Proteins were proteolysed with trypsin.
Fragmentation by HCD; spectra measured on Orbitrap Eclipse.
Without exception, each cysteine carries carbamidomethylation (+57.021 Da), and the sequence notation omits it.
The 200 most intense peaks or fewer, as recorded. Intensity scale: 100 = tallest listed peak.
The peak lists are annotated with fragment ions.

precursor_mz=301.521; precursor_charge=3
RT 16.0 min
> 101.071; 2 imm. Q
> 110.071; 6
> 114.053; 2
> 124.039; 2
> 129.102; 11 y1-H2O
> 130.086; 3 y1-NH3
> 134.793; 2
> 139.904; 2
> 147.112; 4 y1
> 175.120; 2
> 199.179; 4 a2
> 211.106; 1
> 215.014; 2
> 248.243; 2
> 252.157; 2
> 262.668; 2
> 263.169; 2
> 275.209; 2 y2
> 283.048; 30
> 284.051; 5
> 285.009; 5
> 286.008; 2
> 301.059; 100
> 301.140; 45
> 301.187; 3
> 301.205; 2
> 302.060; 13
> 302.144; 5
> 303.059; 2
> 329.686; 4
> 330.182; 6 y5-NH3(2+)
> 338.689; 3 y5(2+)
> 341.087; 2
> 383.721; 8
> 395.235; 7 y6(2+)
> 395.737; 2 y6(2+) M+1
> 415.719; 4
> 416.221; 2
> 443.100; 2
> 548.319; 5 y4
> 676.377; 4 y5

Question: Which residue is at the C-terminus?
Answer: Lysine, symbol K.

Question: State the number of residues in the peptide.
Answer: 7 amino acid residues.

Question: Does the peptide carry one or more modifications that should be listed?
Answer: No.

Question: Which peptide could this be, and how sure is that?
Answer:
  IIQCLKK (confident, 99%)

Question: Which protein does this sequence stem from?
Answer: Lon protease homolog, mitochondrial (Lonp1, A0A9J7G0I4), residues 573 to 579.